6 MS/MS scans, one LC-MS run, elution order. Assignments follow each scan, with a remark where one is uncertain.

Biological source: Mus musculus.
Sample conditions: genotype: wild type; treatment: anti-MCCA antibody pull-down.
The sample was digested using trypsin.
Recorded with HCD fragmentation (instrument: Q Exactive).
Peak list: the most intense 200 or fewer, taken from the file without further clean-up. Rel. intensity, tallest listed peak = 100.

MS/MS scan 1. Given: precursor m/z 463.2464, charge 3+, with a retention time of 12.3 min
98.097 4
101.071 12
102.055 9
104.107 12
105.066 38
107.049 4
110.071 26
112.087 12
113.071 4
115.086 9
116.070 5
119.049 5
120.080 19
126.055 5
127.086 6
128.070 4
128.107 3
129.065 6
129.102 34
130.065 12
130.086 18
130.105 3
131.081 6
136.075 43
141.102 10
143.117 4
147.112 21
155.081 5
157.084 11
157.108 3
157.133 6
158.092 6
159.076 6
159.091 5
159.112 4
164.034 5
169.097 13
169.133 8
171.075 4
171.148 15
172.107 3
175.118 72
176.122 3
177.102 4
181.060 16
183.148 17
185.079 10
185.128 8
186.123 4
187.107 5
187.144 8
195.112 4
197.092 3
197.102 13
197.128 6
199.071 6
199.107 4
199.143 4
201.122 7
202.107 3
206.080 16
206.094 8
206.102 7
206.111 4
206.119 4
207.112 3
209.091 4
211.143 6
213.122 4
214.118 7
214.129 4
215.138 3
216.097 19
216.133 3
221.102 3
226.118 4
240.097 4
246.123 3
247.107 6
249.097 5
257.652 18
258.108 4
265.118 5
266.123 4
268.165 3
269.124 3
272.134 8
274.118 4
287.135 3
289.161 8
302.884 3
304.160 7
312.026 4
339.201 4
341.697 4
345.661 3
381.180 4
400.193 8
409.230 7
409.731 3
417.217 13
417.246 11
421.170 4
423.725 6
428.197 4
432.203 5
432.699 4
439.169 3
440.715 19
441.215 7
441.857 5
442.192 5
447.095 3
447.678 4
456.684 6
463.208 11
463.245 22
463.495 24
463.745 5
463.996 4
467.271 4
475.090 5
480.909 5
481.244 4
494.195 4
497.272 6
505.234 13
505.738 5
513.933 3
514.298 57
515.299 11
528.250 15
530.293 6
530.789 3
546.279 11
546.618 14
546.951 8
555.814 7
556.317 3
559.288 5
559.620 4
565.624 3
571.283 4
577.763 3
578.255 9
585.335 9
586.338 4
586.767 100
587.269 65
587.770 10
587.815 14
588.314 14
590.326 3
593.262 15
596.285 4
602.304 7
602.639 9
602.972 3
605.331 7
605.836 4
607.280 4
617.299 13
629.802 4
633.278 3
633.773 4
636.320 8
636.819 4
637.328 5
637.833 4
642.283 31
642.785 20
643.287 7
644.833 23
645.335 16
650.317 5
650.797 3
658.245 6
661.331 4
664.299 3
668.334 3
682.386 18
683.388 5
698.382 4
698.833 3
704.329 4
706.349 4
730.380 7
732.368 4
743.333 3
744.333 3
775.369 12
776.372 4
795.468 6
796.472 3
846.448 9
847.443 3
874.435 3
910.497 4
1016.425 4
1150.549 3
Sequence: VNNKDLPAPIER plus a sodium ion in place of a proton (+21.982 Da), site not determined
ID confidence: fairly high
Lower-ranked matches: none
Marked peaks: 102.055 imm E, 112.087 imm R-NH3, 157.108 y_1-H2O, 158.092 y_1-NH3, 175.118 y_1, 176.122 y_1 isotope, 186.123 a_2, 197.092 b_2-NH3, 214.118 b_2, 257.652 y_4(2+), 287.135 y_2-NH3, 304.160 y_2, 341.697 y_6(2+), 417.246 y_3, 463.245 p(3+), 494.195 internal NNKD[Cation:Na], 497.272 y_4-NH3, 514.298 y_4, 515.299 y_4 isotope, 585.335 y_5, 586.338 y_5 isotope, 587.815 y_10(2+), 588.314 y_10(2+) isotope, 593.262 b_5, 636.320 y_11-NH3(2+), 636.819 y_11-NH3(2+) isotope, 644.833 y_11(2+), 645.335 y_11(2+) isotope, 682.386 y_6, 683.388 y_6 isotope, 706.349 b_6, 795.468 y_7, 796.472 y_7 isotope, 874.435 b_8

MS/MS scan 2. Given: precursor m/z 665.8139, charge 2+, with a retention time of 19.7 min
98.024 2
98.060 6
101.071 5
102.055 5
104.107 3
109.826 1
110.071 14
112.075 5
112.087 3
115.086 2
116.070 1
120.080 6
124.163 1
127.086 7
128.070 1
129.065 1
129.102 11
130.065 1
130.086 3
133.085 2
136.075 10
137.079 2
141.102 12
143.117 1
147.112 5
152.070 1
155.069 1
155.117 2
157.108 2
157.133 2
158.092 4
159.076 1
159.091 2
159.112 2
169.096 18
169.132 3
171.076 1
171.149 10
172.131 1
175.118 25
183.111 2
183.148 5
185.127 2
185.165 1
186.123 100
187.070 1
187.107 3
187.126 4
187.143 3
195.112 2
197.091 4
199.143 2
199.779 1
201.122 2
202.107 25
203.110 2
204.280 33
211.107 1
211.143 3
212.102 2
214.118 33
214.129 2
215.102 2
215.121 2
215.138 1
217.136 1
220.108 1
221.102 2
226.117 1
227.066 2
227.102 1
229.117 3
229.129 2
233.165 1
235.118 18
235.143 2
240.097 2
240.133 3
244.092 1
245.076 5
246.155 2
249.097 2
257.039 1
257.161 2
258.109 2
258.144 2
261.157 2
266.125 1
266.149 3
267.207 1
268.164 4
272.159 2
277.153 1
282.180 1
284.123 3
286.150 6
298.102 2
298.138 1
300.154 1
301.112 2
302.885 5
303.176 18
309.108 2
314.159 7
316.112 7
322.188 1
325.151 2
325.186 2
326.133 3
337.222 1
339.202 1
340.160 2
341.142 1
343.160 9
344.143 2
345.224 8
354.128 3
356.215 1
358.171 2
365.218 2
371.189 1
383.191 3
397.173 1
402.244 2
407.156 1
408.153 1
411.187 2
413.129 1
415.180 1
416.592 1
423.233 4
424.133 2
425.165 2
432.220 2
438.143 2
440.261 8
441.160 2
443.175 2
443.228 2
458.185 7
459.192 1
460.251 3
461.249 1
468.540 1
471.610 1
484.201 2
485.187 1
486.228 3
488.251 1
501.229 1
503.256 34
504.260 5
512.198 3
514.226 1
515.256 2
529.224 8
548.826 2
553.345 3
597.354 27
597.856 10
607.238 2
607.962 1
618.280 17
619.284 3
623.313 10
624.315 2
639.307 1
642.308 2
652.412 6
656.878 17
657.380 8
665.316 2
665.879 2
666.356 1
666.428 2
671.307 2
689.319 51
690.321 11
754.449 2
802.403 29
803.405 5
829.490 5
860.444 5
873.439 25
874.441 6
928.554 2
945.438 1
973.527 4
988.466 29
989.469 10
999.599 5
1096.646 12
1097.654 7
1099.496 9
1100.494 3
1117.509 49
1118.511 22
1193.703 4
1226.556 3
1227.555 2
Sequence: NVQ[Deamidated]DAIADAEQR
ID confidence: high
Lower-ranked matches: none
Marked peaks: 101.071 imm Q, 102.055 imm E, 112.087 imm R-NH3, 157.108 y_1-H2O, 157.133 internal AI-CO, 158.092 y_1-NH3, 159.076 internal DA-CO, 175.118 y_1, 185.127 internal AI, 186.123 a_2, 187.070 internal DA, 187.126 a_2 isotope, 197.091 b_2-NH3, 201.122 internal VQ[Deamidated]-CO, 214.118 b_2, 215.121 b_2 isotope, 229.117 internal VQ[Deamidated], 240.097 internal EQ-H2O, 245.076 internal Q[Deamidated]D, 258.109 internal EQ, 286.150 y_2-NH3, 300.154 internal DAI, 303.176 y_2, 316.112 internal Q[Deamidated]DA, 325.151 b_3-H2O, 326.133 b_3-NH3, 343.160 b_3, 344.143 internal VQ[Deamidated]D, 371.189 internal DAIA, 415.180 internal VQ[Deamidated]DA, 432.220 y_3, 441.160 b_4-NH3, 458.185 b_4, 459.192 b_4 isotope, 486.228 y_4-NH3, 501.229 a_5, 503.256 y_4, 504.260 y_4 isotope, 512.198 b_5-NH3, 529.224 b_5, 618.280 y_5, 619.284 y_5 isotope, 642.308 b_6, 671.307 y_6-H2O, 689.319 y_6, 690.321 y_6 isotope, 802.403 y_7, 803.405 y_7 isotope, 873.439 y_8, 874.441 y_8 isotope, 988.466 y_9, 989.469 y_9 isotope, 1099.496 y_10-H2O, 1100.494 y_10-H2O isotope, 1117.509 y_10, 1118.511 y_10 isotope

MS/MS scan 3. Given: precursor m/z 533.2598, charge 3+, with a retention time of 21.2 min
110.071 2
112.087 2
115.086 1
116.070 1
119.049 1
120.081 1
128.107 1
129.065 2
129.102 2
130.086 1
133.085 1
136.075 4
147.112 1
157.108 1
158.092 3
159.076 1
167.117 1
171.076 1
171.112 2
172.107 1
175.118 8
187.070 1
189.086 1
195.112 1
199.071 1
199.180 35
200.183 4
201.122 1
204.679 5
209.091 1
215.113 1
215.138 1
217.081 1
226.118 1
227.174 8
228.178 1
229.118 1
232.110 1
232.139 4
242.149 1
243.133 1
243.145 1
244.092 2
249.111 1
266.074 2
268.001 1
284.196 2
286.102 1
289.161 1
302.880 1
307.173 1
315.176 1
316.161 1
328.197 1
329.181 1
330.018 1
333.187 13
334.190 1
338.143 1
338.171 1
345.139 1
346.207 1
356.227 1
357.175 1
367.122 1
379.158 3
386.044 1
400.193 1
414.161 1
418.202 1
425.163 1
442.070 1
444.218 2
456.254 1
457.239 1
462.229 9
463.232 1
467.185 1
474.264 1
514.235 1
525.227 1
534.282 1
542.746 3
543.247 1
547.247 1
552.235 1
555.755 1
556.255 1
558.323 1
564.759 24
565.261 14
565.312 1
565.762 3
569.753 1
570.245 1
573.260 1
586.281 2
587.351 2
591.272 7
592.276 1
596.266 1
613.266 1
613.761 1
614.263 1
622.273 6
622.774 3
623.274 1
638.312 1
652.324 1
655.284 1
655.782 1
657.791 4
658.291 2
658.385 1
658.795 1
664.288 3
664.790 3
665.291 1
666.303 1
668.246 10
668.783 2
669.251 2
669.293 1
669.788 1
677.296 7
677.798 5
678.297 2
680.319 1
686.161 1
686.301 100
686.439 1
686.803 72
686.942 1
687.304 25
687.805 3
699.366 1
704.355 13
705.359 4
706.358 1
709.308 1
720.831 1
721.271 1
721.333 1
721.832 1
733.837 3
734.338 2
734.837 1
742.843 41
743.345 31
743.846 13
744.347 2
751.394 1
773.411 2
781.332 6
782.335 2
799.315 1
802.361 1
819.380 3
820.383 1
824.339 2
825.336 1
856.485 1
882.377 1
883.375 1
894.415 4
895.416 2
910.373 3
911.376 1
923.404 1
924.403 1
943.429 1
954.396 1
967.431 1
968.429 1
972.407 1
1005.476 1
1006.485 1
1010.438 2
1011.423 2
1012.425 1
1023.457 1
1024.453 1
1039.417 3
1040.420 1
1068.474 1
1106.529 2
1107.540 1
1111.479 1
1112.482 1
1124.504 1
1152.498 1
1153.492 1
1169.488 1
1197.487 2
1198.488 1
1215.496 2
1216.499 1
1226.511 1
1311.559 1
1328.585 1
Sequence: ILGADTSVDLEETGR, carrying a sodium ion in place of a proton (+21.982 Da) at an undetermined site
ID confidence: fairly high
Lower-ranked matches: none
Marked peaks: 112.087 imm R-NH3, 129.065 internal GA, 157.108 y_1-H2O, 158.092 y_1-NH3, 159.076 internal TG, 171.076 internal TS-H2O, 171.112 internal LG, 175.118 y_1, 189.086 internal TS, 199.180 a_2, 200.183 a_2 isotope, 201.122 internal DL-CO, 215.113 y_2-NH3, 215.138 internal LE-CO, 227.174 b_2, 228.178 b_2 isotope, 229.118 internal DL, 232.139 y_2, 242.149 internal LGA, 243.133 internal LE, 266.074 internal GAD[Cation:Na], 284.196 b_3, 315.176 y_3-H2O, 316.161 y_3-NH3, 333.187 y_3, 334.190 y_3 isotope, 367.122 internal GAD[Cation:Na]T, 379.158 internal LGAD[Cation:Na], 425.163 internal D[Cation:Na]TSV, 444.218 y_4-H2O, 462.229 y_4, 463.232 y_4 isotope, 573.260 y_5-H2O, 591.272 y_5, 592.276 y_5 isotope, 613.266 y_11-H2O(2+), 613.761 y_11-NH3(2+), 614.263 y_11-NH3(2+) isotope, 622.273 y_11(2+), 622.774 y_11(2+) isotope, 623.274 y_11(2+) 2nd isotope, 652.324 a_7, 657.791 y_12(2+), 658.291 y_12(2+) isotope, 658.795 y_12(2+) 2nd isotope, 677.296 y_13-H2O(2+), 677.798 y_13-H2O(2+) isotope, 678.297 y_13-H2O(2+) 2nd isotope, 680.319 b_7, 686.301 y_13(2+), 686.803 y_13(2+) isotope, 687.304 y_13(2+) 2nd isotope, 687.805 y_13(2+) 3rd isotope, 704.355 y_6, 705.359 y_6 isotope, 706.358 y_6 2nd isotope, 733.837 y_14-H2O(2+), 734.338 y_14-H2O(2+) isotope, 734.837 y_14-H2O(2+) 2nd isotope, 742.843 y_14(2+), 743.345 y_14(2+) isotope, 743.846 y_14(2+) 2nd isotope, 744.347 y_14(2+) 3rd isotope, 802.361 y_7-NH3, 819.380 y_7, 820.383 y_7 isotope, 894.415 b_9, 895.416 b_9 isotope, 1005.476 y_9, 1006.485 y_9 isotope, 1106.529 y_10, 1107.540 y_10 isotope, 1226.511 y_11-NH3

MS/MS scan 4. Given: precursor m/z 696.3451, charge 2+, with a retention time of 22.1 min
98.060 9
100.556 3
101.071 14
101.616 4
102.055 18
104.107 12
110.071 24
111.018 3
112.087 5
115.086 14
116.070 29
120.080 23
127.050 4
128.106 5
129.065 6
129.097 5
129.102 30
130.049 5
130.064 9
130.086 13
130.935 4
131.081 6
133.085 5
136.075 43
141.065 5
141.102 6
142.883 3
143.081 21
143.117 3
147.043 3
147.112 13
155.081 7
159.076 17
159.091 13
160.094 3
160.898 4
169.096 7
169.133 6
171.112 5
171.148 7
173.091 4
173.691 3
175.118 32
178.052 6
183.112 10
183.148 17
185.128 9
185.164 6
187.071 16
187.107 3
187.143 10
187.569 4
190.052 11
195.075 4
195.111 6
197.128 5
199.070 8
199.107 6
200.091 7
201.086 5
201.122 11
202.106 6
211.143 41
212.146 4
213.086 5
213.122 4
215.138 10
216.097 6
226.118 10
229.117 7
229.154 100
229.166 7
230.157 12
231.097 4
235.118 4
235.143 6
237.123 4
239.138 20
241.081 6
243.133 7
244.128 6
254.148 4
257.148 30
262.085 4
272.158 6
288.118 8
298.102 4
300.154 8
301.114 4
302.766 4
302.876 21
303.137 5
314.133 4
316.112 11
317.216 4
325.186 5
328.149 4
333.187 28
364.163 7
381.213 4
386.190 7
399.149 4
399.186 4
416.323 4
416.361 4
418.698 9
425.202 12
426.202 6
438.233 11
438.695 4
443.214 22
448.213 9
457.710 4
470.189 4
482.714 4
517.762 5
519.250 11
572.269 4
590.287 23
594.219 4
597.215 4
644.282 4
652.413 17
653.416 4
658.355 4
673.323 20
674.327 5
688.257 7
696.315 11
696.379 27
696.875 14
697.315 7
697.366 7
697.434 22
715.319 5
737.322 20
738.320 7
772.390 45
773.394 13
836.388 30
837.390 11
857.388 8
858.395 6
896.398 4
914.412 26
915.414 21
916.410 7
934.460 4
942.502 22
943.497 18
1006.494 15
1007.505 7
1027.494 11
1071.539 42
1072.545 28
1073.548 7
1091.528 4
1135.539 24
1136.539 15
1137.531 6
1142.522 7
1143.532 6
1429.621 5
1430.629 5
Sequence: [Acetyl]-TIEGIVM[Oxidation]AADSAR
ID confidence: medium
Lower-ranked matches: none
Marked peaks: 102.055 imm E, 112.087 imm R-NH3, 116.070 a_1, 175.118 y_1, 229.154 a_2, 230.157 a_2 isotope, 239.138 b_2-H2O, 257.148 b_2, 300.154 internal IEG, 333.187 y_3, 386.190 b_3, 418.698 y_8(2+), 425.202 b_4-H2O, 426.202 b_4-H2O isotope, 443.214 b_4, 448.213 y_4, 519.250 y_5, 590.287 y_6, 673.323 y_7-CH4SO, 674.327 y_7-CH4SO isotope, 737.322 y_7, 738.320 y_7 isotope, 772.390 y_8-CH4SO, 773.394 y_8-CH4SO isotope, 836.388 y_8, 837.390 y_8 isotope, 942.502 y_10-CH4SO, 943.497 y_10-CH4SO isotope, 1006.494 y_10, 1007.505 y_10 isotope, 1071.539 y_11-CH4SO, 1072.545 y_11-CH4SO isotope, 1073.548 y_11-CH4SO 2nd isotope, 1135.539 y_11, 1136.539 y_11 isotope

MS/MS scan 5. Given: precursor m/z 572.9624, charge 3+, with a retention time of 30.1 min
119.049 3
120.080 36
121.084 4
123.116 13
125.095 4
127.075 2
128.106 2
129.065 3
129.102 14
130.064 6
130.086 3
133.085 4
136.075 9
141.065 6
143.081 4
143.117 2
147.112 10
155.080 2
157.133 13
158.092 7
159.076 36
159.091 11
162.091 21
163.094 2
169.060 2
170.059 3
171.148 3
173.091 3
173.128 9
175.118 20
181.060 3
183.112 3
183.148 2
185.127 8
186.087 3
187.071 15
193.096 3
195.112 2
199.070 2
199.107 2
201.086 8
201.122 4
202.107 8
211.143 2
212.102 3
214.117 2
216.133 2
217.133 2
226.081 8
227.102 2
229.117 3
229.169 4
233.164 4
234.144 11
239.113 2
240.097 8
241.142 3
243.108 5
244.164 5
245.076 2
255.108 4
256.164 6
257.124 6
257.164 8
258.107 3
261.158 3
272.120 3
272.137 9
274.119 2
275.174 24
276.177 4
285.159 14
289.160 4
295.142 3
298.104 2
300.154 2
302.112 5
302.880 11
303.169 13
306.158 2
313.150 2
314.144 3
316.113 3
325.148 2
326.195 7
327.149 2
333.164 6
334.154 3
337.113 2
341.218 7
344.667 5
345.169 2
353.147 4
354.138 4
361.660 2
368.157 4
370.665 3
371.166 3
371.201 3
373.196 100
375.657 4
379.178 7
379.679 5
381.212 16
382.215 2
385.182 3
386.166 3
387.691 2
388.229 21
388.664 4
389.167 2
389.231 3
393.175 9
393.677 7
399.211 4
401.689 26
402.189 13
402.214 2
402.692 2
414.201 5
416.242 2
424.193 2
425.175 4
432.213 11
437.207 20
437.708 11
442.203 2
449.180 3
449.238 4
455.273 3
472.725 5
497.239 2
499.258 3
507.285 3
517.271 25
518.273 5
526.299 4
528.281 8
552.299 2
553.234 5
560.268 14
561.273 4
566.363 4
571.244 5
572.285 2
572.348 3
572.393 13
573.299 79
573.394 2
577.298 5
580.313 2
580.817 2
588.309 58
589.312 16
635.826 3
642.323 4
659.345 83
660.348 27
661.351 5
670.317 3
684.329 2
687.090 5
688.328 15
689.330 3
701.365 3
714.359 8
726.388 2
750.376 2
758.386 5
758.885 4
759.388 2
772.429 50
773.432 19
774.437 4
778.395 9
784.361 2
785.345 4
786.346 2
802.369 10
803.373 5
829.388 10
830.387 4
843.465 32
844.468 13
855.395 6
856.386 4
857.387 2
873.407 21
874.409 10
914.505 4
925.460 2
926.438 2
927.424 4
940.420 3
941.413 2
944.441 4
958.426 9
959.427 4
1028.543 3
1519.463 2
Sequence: no reliable match

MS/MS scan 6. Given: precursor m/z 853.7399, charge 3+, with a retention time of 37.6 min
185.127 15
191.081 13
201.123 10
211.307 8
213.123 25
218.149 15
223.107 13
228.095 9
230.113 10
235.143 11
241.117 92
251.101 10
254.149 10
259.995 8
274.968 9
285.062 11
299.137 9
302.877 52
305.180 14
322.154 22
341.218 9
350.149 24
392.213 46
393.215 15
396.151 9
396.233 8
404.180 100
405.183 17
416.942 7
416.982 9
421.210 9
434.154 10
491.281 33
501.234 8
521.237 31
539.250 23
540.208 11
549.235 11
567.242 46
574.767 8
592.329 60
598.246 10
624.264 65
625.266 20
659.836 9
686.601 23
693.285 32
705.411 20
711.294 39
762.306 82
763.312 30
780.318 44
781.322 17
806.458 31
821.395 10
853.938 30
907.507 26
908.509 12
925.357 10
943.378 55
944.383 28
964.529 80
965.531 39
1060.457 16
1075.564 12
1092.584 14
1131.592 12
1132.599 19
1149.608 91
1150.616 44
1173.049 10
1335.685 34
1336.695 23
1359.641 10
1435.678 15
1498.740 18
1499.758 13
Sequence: N[Deamidated]LLYGGYYDYWGQGTTITVSSAK picked at isotope +1
ID confidence: fairly high
Lower-ranked matches: none
Marked peaks: 201.123 a_2, 218.149 y_2, 305.180 y_3, 392.213 y_4, 393.215 y_4 isotope, 491.281 y_5, 592.329 y_6, 659.836 y_13-NH3(2+), 705.411 y_7, 806.458 y_8, 907.507 y_9, 908.509 y_9 isotope, 964.529 y_10, 965.531 y_10 isotope, 1060.457 b_9, 1075.564 y_11-NH3, 1092.584 y_11, 1131.592 y_12-H2O, 1132.599 y_12-H2O isotope, 1149.608 y_12, 1150.616 y_12 isotope, 1335.685 y_13, 1336.695 y_13 isotope, 1498.740 y_14